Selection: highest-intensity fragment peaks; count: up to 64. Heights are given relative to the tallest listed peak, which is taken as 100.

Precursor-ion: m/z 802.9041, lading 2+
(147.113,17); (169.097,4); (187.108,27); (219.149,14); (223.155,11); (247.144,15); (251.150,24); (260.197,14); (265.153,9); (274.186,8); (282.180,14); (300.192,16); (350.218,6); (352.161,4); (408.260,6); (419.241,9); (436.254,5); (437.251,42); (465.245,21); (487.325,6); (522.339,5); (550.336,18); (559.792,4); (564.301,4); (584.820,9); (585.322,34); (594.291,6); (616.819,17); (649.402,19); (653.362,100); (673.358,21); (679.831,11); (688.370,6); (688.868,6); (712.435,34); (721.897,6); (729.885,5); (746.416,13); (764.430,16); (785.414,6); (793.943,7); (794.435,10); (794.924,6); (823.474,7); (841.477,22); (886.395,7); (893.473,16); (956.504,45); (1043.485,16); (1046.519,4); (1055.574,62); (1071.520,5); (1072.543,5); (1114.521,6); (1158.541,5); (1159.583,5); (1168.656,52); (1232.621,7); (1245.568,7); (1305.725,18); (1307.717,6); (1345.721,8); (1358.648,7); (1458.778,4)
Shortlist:
1) FVLSSGKFYGDQEK, fairly confident
Formula: C74H109N17O23 | Monoisotopic mass: 1603.7882 Da | Matched intensity: 9% | Cleavages seen: 6 of 13 | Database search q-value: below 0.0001 | Protein: Calreticulin (CALR, P52193) | Location: 49-62 | Observed mass: 1603.794 Da
Fragment assignments: 147.113 -> y1 | 886.395 -> y7 | 1071.520 -> y9 | 1158.541 -> y10 | 1245.568 -> y11 | 1358.648 -> y12 | 679.831 -> y12^2 | 247.144 -> b2 | 219.149 -> a2

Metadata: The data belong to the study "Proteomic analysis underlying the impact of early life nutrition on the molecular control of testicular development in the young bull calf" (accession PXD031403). Taxon: Bos taurus. Conditions of this sample: material: testes parenchyma. Cleaved with trypsin. The mass spectrometer used was Q Exactive, with HCD as the fragmentation method.